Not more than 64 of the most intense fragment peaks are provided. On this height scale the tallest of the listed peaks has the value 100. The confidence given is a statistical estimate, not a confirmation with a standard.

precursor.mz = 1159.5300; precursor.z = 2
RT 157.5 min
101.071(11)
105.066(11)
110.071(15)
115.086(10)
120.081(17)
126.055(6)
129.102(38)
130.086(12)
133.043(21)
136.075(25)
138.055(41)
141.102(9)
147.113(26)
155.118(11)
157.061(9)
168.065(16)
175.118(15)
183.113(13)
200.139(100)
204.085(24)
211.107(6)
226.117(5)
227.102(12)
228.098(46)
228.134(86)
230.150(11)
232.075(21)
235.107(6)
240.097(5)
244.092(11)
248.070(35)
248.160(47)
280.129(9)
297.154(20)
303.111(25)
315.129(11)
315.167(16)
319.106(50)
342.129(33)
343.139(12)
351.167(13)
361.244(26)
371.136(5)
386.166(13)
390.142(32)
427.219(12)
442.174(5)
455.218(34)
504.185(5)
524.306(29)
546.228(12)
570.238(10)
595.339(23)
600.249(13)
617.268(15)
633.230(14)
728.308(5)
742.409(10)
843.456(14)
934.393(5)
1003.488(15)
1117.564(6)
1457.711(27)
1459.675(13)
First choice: NISC[+57.0215]AAQDPEDLC[+57.0215]TFAYITK picked at isotope +1
ID confidence: good, 90%
Modifications: carbamidomethylation on C4 and carbamidomethylation on C13
Protein's organism: Homo sapiens
Stretches of unproven order: N1-I2, C4-A5, Q7-D8, P9-L12
Assigned peaks: immonium Q (101.071); immonium F (120.081); y1-H2O (129.102); y1-NH3 (130.086); immonium C(cam) (133.043); immonium Y (136.075); y1 (147.113); a2 (200.139); b2-NH3 (211.107); internal-PE (227.102); b2 (228.134); y2-H2O (230.150); internal-C[+57.0215]A (232.075); internal-AY (235.107); internal-QD (244.092); internal-SC[+57.0215] (248.070); y2 (248.160); b3-H2O (297.154); internal-C[+57.0215]AA (303.111); internal-AQD (315.129); b3 (315.167); internal-SC[+57.0215]A (319.106); internal-DPE (342.129); y3 (361.244); internal-AAQD (386.166); internal-SC[+57.0215]AA (390.142); y4 (524.306); b5 (546.228); y5 (595.339); b6-NH3 (600.249); b6 (617.268); b7-NH3 (728.308); y6 (742.409); y7 (843.456); y8 (1003.488); y12 (1457.711)

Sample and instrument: The sample derives from Homo sapiens. Conditions of this sample: strain: ZR-75-1; material: cultured breast cancer cells; health: breast carcinoma cell line; method: label-free LC-MS/MS, Q Exactive. Cleavage enzyme: trypsin. Fragmentation | HCD.